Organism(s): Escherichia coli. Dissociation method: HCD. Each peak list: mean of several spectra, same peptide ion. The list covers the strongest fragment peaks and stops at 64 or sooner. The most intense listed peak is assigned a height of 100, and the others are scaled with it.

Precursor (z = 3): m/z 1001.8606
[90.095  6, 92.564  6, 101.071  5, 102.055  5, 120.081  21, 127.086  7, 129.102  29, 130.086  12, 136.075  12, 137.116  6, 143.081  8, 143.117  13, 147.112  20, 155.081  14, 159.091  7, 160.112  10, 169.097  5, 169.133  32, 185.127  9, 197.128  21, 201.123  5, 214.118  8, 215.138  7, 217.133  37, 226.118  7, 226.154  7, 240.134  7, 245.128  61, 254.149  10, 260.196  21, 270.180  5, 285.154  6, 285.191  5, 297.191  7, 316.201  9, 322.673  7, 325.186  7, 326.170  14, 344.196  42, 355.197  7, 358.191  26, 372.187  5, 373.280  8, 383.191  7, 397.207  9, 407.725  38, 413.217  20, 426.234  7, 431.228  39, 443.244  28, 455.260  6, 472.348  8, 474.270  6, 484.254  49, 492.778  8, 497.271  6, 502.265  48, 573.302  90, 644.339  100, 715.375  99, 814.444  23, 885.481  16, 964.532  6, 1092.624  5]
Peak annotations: 147.112: y1 +K, 260.196: y2 +L, 373.280: y3 +I, 472.348: y4 +V, 964.532: y8, 1092.624: y9 +K, 129.102: y1-H2O, 130.086: y1-NH3, 102.055: Imm-E, 120.081: Imm-F
Sequence: FGVS[+43.0058]AAAAVAVAAGPVEAAEEKTEFDVILK
Probability: 60%
Other candidates: none